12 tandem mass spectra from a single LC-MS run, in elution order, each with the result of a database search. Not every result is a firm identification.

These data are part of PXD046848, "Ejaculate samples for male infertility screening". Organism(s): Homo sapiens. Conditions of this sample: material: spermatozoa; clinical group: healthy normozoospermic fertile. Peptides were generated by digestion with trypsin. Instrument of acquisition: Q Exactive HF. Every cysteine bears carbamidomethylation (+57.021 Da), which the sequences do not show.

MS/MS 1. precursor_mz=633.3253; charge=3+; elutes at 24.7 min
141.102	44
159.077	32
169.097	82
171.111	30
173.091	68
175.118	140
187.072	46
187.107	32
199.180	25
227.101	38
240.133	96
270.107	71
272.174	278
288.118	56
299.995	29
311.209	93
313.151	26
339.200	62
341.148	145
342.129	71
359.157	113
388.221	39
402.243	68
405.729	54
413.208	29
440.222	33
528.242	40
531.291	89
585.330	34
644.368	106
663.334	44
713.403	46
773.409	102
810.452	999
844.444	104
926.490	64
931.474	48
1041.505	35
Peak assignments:
175.118,y1
402.243,y3
644.368,y5
773.409,y6
844.444,y7
931.474,y8
169.097,b2
240.133,b3
339.200,b4
141.102,a2
270.107,int. SAE-18
288.118,int. SAE
Putative peptide: APAVPSGTGQTSAELEVQR
P(correct): 99%
Modifications: none; Cleavages seen: 9 of 18; Species: Homo sapiens; Termini: one end was not made by the enzyme; Residues whose order the peaks leave open: A1-P2, P5-T11, L15-E16, V17-Q18

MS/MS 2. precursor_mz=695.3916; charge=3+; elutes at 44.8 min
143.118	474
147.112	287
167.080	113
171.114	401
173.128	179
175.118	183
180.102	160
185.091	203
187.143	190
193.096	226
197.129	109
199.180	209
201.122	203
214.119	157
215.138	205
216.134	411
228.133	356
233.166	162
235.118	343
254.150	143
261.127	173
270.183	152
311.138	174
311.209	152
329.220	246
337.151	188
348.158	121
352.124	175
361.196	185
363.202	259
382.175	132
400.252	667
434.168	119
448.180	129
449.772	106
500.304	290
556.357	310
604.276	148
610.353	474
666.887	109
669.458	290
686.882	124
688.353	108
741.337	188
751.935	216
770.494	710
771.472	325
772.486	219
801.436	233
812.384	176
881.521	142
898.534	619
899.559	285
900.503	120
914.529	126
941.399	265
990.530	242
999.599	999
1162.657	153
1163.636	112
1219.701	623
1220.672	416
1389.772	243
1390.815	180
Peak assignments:
147.112,y1
400.252,y4
556.357,y5
770.494,y7
898.534,y8
449.772,y8^2+
999.599,y9
500.304,y9^2+
1162.657,y10
1219.701,y11
610.353,y11^2+
666.887,y12^2+
1389.772,y13
751.935,y14^2+
214.119,b2
311.138,b3
382.175,b4
881.521,y8-17
686.882,y13-17^2+
143.118,int. IG-28
171.114,int. IG
173.128,int. SL-28
187.143,int. TL-28
197.129,int. TL-18
201.122,int. SL
215.138,int. TL
228.133,int. GLG
254.150,int. PGV
Putative peptide: VNN[-17.0265]ASLIGLGYTQTLRPGVK
P(correct): 70%

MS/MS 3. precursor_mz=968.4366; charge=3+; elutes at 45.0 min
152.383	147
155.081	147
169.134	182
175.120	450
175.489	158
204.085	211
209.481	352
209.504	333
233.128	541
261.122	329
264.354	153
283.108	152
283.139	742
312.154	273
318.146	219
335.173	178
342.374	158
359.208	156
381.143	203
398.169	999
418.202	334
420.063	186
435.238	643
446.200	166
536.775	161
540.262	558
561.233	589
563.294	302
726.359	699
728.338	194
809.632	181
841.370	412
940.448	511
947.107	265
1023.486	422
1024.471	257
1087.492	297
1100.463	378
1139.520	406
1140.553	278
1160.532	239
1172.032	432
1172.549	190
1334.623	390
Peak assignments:
175.120,y1
435.238,y3
563.294,y4
726.359,y5
841.370,y6
940.448,y7
1087.492,y8
1172.032,y19^2+
261.122,b2
318.146,b3
446.200,b4
561.233,b5
418.202,y3-17
1023.486,y8-64
1334.623,y11-64
233.128,a2
947.107,parent-64^3+
155.081,int. PG
283.139,int. PGQ
312.154,int. DPV
398.169,int. PGQD
Putative peptide: YPGQDPVDLDIYQ[+0.9840]SSHM[+15.9949]VDYQPYR
P(correct): 45%
Next best: YPGQDPVDLDIYQSSHM[+15.9949]VDYQPYR picked at isotope +1 45%
Either deamidation, or the instrument picked a heavier isotope.
Species: Homo sapiens

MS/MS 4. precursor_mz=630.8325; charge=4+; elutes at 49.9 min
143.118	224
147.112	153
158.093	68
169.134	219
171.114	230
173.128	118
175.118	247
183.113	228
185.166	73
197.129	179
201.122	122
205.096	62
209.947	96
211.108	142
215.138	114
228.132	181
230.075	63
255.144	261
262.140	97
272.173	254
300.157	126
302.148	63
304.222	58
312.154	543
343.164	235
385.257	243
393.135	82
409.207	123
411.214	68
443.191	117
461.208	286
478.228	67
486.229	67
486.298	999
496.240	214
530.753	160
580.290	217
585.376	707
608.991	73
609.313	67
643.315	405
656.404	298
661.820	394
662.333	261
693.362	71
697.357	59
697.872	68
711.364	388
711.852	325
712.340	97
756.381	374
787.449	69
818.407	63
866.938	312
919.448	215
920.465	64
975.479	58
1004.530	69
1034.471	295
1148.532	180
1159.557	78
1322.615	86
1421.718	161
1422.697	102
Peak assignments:
175.118,y1
272.173,y2
385.257,y3
486.298,y4
585.376,y5
656.404,y6
787.449,y7
171.114,b2
300.157,b3
486.229,b5
530.753,b10^2+
1159.557,b11
580.290,b11^2+
1322.615,b12
661.820,b12^2+
1421.718,b13
711.364,b13^2+
866.938,b16^2+
712.340,b20^3+
158.093,y1-17
255.144,y2-17
143.118,a2
169.134,int. VP-28
173.128,int. VT-28
183.113,int. VT-18
197.129,int. VP
201.122,int. VT
215.138,int. TL
312.154,int. PVD
Putative peptide: VAEEGDKPPHVYVPVDMAVTLPR picked at isotope +1
P(correct): 99%
Modifications: none; Cleavages seen: 14 of 22; Species: Homo sapiens; Residues whose order the peaks leave open: V1-A2, E4-G5, D6-H10, P14-D16

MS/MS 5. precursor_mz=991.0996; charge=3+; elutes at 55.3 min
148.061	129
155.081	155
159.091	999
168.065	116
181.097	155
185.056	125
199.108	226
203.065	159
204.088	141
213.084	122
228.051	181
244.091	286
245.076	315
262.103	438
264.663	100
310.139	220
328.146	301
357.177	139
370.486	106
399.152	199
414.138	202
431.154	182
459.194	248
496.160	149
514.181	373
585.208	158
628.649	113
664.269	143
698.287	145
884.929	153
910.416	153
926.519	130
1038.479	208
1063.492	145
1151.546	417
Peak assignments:
148.061,y1
262.103,y2
664.269,y5
910.416,b8
1038.479,b9
1151.546,b10
244.091,y2-18
245.076,y2-17
431.154,y3-17
155.081,int. PG
181.097,int. PT-18
185.056,int. DS-18
199.108,int. PT
203.065,int. DS
357.177,int. LDQ
399.152,int. PGED
459.194,int. PTEM
514.181,int. PGEDD
159.091,W immonium
Putative peptide: YKDSTSLDQLPTEMPGEDDALSEWNE picked at isotope +1
P(correct): 60%

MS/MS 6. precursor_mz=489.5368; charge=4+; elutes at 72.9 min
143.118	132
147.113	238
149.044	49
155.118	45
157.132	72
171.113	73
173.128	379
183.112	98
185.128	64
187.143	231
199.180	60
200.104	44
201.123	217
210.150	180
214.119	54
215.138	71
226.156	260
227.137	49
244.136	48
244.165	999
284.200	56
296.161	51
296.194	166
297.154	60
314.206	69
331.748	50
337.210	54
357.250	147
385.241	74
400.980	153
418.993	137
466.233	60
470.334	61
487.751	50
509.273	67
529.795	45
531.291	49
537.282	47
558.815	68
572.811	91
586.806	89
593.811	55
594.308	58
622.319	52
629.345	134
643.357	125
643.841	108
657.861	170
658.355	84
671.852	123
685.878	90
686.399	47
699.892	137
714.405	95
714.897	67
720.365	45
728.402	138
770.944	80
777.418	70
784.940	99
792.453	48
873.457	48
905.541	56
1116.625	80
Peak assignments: no assignments
Putative peptide: unassigned

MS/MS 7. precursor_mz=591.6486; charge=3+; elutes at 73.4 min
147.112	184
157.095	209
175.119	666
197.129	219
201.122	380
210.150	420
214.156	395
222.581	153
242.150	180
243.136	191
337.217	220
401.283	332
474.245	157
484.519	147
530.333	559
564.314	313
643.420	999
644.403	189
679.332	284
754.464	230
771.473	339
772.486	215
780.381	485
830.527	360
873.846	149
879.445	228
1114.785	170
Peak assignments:
175.119,y1
401.283,y3
530.333,y4
643.420,y5
771.473,y6
157.095,b2
Putative peptide: GVLDQMEDIQLEILR picked at isotope +1
P(correct): 90%
Modifications: none; Cleavages seen: 6 of 14; Species: Homo sapiens; Residues whose order the peaks leave open: G1-V2, L3-I9

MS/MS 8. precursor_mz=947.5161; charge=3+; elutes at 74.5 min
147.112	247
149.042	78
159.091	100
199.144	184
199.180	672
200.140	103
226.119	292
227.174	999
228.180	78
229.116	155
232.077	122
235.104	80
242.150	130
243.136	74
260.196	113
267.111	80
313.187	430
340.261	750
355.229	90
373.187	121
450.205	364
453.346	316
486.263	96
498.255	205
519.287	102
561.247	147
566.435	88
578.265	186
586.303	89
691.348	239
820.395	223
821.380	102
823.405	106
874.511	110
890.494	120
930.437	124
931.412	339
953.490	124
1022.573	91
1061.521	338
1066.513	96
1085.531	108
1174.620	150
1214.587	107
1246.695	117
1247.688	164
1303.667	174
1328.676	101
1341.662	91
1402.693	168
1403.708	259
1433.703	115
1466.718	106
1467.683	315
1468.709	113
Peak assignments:
147.112,y1
450.205,y3
578.265,y4
691.348,y5
820.395,y6
1061.521,y8
1174.620,y9
1303.667,y10
227.174,b2
340.261,b3
453.346,b4
566.435,b5
890.494,b15^2+
561.247,y4-17
930.437,y7-18
931.412,y7-17
199.180,a2
242.150,int. LQ
243.136,int. EL
Putative peptide: LLLLLQDKDKEVEELLQEIQCE[+14.0157]K
P(correct): 90%
Modifications: methylation on E22; Cleavages seen: 12 of 22; Species: Homo sapiens; Residues whose order the peaks leave open: Q6-E13, L16-Q17, C21-E22

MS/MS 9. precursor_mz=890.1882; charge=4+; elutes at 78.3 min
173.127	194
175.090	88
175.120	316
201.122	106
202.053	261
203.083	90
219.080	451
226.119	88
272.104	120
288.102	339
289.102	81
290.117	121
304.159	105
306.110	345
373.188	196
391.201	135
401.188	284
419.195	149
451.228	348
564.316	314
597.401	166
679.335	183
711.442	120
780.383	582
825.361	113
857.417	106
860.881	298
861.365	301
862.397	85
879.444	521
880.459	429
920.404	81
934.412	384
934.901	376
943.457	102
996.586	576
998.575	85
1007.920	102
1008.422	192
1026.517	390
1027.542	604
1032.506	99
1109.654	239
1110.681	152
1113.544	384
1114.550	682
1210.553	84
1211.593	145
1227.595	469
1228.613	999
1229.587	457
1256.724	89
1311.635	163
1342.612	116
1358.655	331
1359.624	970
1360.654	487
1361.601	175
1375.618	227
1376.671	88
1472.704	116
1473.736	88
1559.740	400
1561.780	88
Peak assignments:
175.120,y1
597.401,y5
711.442,y6
996.586,y9
1109.654,y10
1256.724,y11
825.361,b14^2+
860.881,b15^2+
934.412,b16^2+
1007.920,b17^2+
1008.422,b17^2+ 13C
Putative peptide: TPAAEHAFEHWQEDAFFASQFLN[+0.9840]GLNPVLIR picked at isotope +1
P(correct): 50%
Next best: TPAAEHAFEHWQEDAFFASQFLNGLN[+0.9840]PVLIR picked at isotope +1 15%

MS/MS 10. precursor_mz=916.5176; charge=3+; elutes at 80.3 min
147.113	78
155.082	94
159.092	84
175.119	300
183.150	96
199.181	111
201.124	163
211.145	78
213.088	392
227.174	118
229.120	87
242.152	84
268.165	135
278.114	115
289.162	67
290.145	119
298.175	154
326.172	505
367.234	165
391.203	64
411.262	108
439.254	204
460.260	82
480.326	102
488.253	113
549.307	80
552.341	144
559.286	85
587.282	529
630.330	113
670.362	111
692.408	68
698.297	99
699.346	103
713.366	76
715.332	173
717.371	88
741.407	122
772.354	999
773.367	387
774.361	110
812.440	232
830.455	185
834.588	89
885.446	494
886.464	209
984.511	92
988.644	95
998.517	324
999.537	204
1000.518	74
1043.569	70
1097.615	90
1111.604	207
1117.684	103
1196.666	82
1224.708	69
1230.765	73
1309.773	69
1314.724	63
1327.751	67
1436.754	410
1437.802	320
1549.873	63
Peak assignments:
175.119,y1
290.145,y2
587.282,y5
715.332,y6
772.354,y7
885.446,y8
998.517,y9
1111.604,y10
1224.708,y11
670.362,y12^2+
1436.754,y13
1549.873,y14
488.253,b5
559.286,b6
630.330,b7
717.371,b8
830.455,b9
984.511,b11
1097.615,b12
1196.666,b13
1309.773,b14
698.297,y6-17
268.165,b3-64
699.346,b8-18
812.440,b9-18
460.260,a5
155.082,int. PG
183.150,int. LP-28
199.181,int. IL-28
201.124,int. SL
211.145,int. LP
213.088,int. PD
227.174,int. IL
229.120,int. DI
298.175,int. SLP
326.172,int. LPD
367.234,int. PGLV
439.254,int. LPDI
552.341,int. PDILL
Putative peptide: LAM[+15.9949]GVAASLPGLVLPDILLIGQPAEDR picked at isotope +2
P(correct): 99%
Modifications: oxidation on M3; Cleavages seen: 19 of 26; Species: Homo sapiens; Residues whose order the peaks leave open: L1-V5, P10-G11, P23-E25

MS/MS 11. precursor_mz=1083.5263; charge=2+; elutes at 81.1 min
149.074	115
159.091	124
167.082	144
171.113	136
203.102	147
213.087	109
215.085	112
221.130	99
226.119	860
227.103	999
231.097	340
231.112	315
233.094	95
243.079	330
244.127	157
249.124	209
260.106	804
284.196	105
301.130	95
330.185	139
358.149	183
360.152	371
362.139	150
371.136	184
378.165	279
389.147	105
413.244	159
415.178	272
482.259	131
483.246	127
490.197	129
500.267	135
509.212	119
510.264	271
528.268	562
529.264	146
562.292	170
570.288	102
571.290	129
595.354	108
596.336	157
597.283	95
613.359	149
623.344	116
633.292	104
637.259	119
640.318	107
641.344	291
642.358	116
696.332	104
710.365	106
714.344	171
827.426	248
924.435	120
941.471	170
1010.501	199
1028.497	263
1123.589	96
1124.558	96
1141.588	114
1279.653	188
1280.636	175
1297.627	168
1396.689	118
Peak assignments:
244.127,y2
171.113,b2
284.196,b3
413.244,b4
528.268,b5
641.344,b6
827.426,b7
941.471,b8
1028.497,b9
1141.588,b10
226.119,y2-18
227.103,y2-17
358.149,y3-17
510.264,b5-18
623.344,b6-18
924.435,b8-17
1010.501,b9-18
1123.589,b10-18
1124.558,b10-17
1297.627,b12-18
1396.689,b13-18
500.267,a5
360.152,int. FTE-18
362.139,int. TEM
371.136,int. EMQ-18
378.165,int. FTE
389.147,int. EMQ
415.178,int. GLED
490.197,int. TEMQ
159.091,W immonium
Putative peptide: IGLEDIWNSLSSVFTEMQP
P(correct): 99%
Modifications: none; Cleavages seen: 10 of 18; Species: Homo sapiens; Termini: one end was not made by the enzyme; Residues whose order the peaks leave open: I1-G2, S11-M17, Q18-P19

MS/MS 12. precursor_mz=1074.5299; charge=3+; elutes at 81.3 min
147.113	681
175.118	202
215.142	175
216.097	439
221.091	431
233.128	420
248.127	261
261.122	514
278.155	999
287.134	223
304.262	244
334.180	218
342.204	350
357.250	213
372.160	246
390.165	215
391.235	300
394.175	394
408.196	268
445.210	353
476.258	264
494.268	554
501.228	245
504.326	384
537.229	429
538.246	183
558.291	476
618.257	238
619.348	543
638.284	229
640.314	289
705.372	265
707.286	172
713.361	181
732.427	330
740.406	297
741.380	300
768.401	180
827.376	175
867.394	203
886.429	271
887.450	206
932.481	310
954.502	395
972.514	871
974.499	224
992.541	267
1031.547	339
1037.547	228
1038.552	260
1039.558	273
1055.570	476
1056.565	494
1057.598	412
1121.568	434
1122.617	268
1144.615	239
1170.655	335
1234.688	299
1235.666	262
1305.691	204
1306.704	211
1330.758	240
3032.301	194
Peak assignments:
147.113,y1
278.155,y2
391.235,y3
504.326,y4
619.348,y5
732.427,y6
992.541,y8
1234.688,y10
1305.691,y11
221.091,b2
334.180,b3
261.122,y2-17
1057.598,y9-64
1037.547,y19-18^2+
287.134,int. SQA
342.204,int. LLD
638.284,int. PYFET
1306.704,y11 13C
Putative peptide: YGIPYFETSAAN[+0.9840]GTNISQAIEM[+15.9949]LLDLIMK picked at isotope +1
P(correct): 65%
Next best: YGIPYFETSAANGTN[+0.9840]ISQAIEM[+15.9949]LLDLIMK picked at isotope +1 15%